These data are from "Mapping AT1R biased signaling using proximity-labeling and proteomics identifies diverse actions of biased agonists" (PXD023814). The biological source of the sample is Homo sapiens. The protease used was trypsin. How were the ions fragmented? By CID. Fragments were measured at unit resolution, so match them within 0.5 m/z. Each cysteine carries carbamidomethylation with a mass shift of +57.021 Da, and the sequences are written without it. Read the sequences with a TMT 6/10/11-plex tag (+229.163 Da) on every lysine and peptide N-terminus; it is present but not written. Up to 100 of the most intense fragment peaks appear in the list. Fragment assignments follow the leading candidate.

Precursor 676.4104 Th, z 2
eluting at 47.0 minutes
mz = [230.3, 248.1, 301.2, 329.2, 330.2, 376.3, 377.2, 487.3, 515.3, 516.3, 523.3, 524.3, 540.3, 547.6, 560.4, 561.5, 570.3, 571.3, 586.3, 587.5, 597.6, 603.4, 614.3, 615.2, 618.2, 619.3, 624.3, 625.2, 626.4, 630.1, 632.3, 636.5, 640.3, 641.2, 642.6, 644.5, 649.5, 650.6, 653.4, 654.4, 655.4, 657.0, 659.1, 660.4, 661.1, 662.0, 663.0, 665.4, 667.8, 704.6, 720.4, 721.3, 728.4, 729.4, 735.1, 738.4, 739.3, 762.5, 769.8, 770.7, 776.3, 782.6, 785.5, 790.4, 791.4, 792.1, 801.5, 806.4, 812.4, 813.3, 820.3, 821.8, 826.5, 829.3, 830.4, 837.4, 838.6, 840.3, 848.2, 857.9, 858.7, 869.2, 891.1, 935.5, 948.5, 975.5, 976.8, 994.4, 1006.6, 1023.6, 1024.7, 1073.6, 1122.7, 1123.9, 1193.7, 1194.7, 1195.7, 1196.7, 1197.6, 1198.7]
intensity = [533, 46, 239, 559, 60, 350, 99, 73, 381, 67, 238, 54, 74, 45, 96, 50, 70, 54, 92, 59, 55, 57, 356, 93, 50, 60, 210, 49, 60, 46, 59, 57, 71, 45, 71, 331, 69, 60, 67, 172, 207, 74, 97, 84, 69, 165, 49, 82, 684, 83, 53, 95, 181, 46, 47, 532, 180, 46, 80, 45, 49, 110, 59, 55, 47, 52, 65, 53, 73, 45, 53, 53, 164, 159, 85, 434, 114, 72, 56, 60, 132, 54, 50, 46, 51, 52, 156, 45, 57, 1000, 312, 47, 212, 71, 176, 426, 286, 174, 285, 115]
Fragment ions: {"376.3": "y1", "523.3": "y2", "624.3": "y3", "738.4": "y4", "837.4": "y5", "1023.6": "y6", "329.2": "b1", "515.3": "b2", "614.3": "b3", "728.4": "b4", "720.4": "y4-18", "1006.6": "y6-17", "812.4": "b5-17", "301.2": "a1", "487.3": "a2", "586.3": "a3", "948.5": "a6", "377.2": "y1 iso1", "516.3": "b2 iso1", "524.3": "y2 iso1", "615.2": "b3 iso1", "625.2": "y3 iso1", "729.4": "b4 iso1", "739.3": "y4 iso1", "813.3": "b5-17 iso1", "838.6": "y5 iso1", "1024.7": "y6 iso1"}
Peptide matches:
#1 VWVNTFK: 99%
Molecular formula: C60[13C]8H104N12[15N]2O14; Precursor mass error: -0.2 ppm; Intensity explained: 43%; From protein: Unconventional myosin-IXa (MYO9A, B2RTY4); Neutral mass: 1350.806 Da